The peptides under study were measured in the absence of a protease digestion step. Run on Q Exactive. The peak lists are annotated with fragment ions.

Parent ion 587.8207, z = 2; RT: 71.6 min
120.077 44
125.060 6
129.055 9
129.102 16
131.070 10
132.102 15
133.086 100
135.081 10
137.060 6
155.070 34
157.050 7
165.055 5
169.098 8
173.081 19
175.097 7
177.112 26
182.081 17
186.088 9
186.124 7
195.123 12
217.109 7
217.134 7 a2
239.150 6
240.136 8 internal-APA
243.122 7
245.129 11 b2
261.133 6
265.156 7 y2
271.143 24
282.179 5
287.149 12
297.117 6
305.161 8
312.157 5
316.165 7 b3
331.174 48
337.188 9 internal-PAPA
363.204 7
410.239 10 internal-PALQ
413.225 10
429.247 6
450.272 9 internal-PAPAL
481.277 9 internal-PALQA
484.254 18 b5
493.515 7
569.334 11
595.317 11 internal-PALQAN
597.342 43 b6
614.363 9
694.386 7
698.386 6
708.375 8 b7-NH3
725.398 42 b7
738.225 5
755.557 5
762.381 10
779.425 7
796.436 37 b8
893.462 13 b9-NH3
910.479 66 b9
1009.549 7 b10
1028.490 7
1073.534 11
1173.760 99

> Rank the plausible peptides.
FPAPALQANVF - 0.95

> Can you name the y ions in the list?
y2.

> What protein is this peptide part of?
BRD4-interacting chromatin-remodeling complex-associated protein (BICRA, Q9NZM4), residues 414 to 424.

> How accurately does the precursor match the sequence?
The calculated m/z comes out at 587.8164, for an error of +7.3 ppm.

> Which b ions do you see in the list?
b2, b3, b5, b6, b7, b8, b9 and b10.